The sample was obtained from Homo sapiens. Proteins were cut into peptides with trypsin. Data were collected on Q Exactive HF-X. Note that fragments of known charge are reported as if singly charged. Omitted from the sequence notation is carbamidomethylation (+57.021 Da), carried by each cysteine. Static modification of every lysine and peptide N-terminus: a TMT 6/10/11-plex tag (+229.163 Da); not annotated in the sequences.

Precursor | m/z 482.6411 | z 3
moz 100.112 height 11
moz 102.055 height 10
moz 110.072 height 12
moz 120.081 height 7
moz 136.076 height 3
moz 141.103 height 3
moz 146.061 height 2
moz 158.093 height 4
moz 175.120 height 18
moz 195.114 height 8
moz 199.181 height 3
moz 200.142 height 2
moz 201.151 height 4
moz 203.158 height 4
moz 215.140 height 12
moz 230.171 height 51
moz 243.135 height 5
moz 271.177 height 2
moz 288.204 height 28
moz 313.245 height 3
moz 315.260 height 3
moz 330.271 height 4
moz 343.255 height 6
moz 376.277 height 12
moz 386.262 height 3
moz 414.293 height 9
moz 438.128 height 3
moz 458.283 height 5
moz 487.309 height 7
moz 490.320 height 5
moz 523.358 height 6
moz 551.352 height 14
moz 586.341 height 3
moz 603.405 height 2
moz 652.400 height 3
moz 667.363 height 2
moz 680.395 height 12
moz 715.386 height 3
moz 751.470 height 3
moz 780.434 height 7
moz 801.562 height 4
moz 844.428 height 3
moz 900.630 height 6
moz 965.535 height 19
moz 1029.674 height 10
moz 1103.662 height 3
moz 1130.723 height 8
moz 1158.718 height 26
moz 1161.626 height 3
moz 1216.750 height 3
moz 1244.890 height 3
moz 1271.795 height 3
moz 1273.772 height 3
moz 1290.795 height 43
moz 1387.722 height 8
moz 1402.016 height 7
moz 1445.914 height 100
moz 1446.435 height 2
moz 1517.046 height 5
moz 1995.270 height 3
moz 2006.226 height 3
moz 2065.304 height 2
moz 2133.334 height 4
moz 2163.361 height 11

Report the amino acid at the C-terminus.
Arginine, R.

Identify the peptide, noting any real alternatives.
LTKVEELR, near certain

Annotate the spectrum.
immonium E at 102.055; y1-NH3 at 158.093; y1 at 175.120; tag ion at 230.171; y2-NH3 at 271.177; y2 at 288.204; a1 at 315.260; b1 at 343.255; b3 at 801.562; b4 at 900.630; b5 at 1029.674; y7 at 1103.662; a6 at 1130.723; b6 at 1158.718; b7 at 1271.795; precursor at 1445.914

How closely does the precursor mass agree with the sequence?
The error is -0.3 ppm relative to the theoretical m/z of 482.6412.

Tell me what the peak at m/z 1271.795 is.
The annotation at m/z 1271.795 is b7, which stands for the first 7 residues (LTKVEEL), charge 1+.

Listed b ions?
b1, b3, b4, b5, b6 and b7.